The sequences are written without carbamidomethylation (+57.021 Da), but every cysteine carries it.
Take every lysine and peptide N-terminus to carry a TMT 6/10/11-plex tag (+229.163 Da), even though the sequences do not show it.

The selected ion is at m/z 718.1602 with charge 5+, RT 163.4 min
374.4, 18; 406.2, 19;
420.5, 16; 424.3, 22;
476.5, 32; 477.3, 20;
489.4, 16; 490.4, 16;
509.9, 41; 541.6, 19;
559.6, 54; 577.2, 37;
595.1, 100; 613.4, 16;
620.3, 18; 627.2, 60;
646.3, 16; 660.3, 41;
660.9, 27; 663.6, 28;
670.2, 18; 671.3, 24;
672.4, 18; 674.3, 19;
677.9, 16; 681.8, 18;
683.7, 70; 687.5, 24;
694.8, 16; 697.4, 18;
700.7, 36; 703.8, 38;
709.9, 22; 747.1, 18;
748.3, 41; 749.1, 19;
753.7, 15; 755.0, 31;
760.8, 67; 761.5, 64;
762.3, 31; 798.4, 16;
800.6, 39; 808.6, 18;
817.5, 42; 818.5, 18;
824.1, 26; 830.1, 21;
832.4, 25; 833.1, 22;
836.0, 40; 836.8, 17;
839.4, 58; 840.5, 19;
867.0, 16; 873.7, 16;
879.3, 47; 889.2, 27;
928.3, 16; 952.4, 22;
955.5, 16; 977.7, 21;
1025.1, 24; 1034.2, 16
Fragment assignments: 839.4 = b5, 879.3 = y21^3+, 817.5 = y12^2+, 509.9 = y6^2+, 660.3 = y3, 836.0 = y20^3+, 703.8 = y10^2+, 577.2 = b3, 755.0 = y18^3+, 952.4 = b6, 840.5 = b5 M+1, 1034.2 = b16^2+, 867.0 = y13^2+
Suggested sequence: M(ox)SLFDIEDETIDAEVLNSMAVTQEHFK
How sure: near certain
Mods: oxidation on M1
Elemental formula: C151[13C]8H250N34[15N]2O53S2
Calculated monoisotopic mass: 3585.7624 Da
Error: +0.6 ppm
Explained intensity: 25%
Cleavages seen: 11 of 26
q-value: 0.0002
Protein match: Cell division control protein 48 E (PAPYR_6990, A0ABQ8UE22)
Precursor neutral mass: 3585.765 Da
Residues the ladder does not order: M1-L3, F4-D5, D8-E9, T10-E14, S18-V21, T22-E24, H25-K27

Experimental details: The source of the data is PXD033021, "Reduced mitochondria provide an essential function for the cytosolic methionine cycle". Sample species: Paratrimastix pyriformis. Sample details: material: cells; tmt channels: differential centrifugation subcellular fractions (LOPIT). Proteolytic enzyme: trypsin. Spectra were acquired by CID fragmentation; the instrument was Orbitrap Fusion. MS2 resolution: low (0.5 m/z tolerance).